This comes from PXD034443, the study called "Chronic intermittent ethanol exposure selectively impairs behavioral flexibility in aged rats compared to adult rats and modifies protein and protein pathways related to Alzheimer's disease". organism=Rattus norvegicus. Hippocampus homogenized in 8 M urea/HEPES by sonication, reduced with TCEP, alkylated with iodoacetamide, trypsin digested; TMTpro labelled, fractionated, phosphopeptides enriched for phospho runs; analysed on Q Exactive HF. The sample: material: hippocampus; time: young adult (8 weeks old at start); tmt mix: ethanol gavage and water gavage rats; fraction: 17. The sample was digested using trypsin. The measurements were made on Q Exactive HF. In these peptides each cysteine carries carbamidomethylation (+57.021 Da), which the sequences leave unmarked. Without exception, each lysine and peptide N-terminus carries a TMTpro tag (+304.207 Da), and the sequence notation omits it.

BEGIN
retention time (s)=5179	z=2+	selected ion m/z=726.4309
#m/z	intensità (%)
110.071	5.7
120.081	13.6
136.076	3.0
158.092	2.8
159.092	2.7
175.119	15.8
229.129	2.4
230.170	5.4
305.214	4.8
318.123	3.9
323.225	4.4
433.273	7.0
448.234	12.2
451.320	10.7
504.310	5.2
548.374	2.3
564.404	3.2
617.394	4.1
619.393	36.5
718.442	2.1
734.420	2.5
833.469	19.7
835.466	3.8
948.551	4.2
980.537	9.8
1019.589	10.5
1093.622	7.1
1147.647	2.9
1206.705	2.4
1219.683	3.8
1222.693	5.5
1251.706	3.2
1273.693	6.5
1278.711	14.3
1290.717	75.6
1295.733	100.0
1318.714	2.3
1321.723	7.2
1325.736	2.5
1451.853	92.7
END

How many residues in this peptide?
10 residues long.

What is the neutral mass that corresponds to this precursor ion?
1450.847 Da. Working: subtract the proton mass 1.00728 from the m/z, then multiply by 2.

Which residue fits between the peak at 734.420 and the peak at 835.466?
The spacing comes out at 101.046. That corresponds to threonine (T), residue mass 101.048.

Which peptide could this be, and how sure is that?
#1 QALTDFLLAR [0.99]

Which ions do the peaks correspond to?
175.119 [y1], 619.393 [y5], 734.420 [y6], 835.466 [y7], 948.551 [y8], 1019.589 [y9], 433.273 [b1], 504.310 [b2], 617.394 [b3], 718.442 [b4], 833.469 [b5], 980.537 [b6], 1093.622 [b7], 1206.705 [b8], 158.092 [y1-NH3], 229.129 [y2-NH3], 1451.853 [precursor], 120.081 [Imm-F], 305.214 [tag ion]

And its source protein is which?
Conserved oligomeric Golgi complex subunit 1 (Cog1, A0A8I6AFV4), residues 246 to 255.

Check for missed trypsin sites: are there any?
It has none.

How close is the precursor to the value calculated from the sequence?
Expected m/z 726.4307; deviation +0.3 ppm.